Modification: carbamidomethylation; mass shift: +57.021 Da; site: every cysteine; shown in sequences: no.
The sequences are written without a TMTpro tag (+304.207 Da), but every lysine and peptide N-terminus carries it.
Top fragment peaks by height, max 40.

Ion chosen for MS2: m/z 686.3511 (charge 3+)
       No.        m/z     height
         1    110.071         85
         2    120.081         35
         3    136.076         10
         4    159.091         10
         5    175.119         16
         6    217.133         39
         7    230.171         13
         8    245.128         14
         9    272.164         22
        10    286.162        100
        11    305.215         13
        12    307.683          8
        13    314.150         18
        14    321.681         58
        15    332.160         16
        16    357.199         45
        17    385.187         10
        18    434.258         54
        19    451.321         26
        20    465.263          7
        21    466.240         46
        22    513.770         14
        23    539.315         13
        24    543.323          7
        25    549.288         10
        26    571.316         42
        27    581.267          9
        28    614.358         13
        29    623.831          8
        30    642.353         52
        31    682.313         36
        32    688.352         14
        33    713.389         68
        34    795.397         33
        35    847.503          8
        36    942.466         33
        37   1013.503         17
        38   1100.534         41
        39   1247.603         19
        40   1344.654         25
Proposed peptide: EHAAPFSAFLTDSFGR, confident, 99%
Chemical formula: C88[13C]7H138N22[15N]2O27 | Theoretical neutral mass: 2056.0339 Da | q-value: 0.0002 | Species: Homo sapiens | Measured neutral mass: 2056.031 Da
Marked peaks:
ion	m/z
H immonium	110.071
F immonium	120.081
y(1)	175.119
internal PF-CO	217.133
internal PF	245.128
b(2)^2+	286.162
whole tag	305.215
internal PFS-H2O	314.150
b(3)^2+	321.681
internal PFS	332.160
b(4)^2+	357.199
b(1)	434.258
y(4)	466.240
b(7)-H2O^2+	513.770
a(2)	543.323
b(8)-H2O^2+	549.288
b(2)	571.316
y(5)	581.267
a(3)	614.358
b(3)	642.353
y(6)	682.313
b(4)	713.389
y(7)	795.397
y(8)	942.466
y(9)	1013.503
y(10)	1100.534
y(11)	1247.603
y(12)	1344.654

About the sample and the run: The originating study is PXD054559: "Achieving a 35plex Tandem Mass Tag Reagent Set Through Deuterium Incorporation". Organism(s): Homo sapiens. Enzymatic digestion was performed using trypsin. The method of fragmentation was HCD.